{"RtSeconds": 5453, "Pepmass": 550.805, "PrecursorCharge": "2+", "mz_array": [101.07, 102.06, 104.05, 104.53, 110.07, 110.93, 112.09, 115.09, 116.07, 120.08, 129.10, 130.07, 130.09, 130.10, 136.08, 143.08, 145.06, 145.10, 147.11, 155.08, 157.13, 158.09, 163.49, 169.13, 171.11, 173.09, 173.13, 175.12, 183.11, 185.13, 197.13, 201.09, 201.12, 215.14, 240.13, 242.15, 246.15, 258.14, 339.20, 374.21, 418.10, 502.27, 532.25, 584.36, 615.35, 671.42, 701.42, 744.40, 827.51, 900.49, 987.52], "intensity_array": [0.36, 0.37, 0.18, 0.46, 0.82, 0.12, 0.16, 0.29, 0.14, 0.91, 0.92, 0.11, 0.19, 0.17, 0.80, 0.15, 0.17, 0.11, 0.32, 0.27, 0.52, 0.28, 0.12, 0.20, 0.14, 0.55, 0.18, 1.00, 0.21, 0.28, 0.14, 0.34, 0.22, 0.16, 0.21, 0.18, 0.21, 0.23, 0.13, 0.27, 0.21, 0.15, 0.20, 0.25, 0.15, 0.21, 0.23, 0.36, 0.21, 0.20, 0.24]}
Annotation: 175.12 (y1), 102.06 (imm. E), 744.40 (y7), 101.07 (imm. Q), 158.09 (y1-17), 374.21 (y4), 987.52 (y10), 258.14 (b3), 201.12 (b2), 246.15 (y2), 183.11 (b2-18), 240.13 (b3-18), 900.49 (y9), 173.13 (a2), 112.09 (imm. R-17), 502.27 (y5), 615.35 (y6), 339.20 (b4-18)
Sequences that fit: {"LSGVELQGAAR": "very high"}
Backbone bonds with an ion: 9 of 10
From protein: oligopeptidase A (L490_2331, A0ABR4RG06)
Position in protein: 141-151
Protein's organism: Bordetella bronchiseptica

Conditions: The biological material was derived from Bordetella bronchiseptica. Sample details: material: cells; medium: Stainer-Scholte medium. Enzymatic digestion was performed using trypsin. The data come from Q Exactive.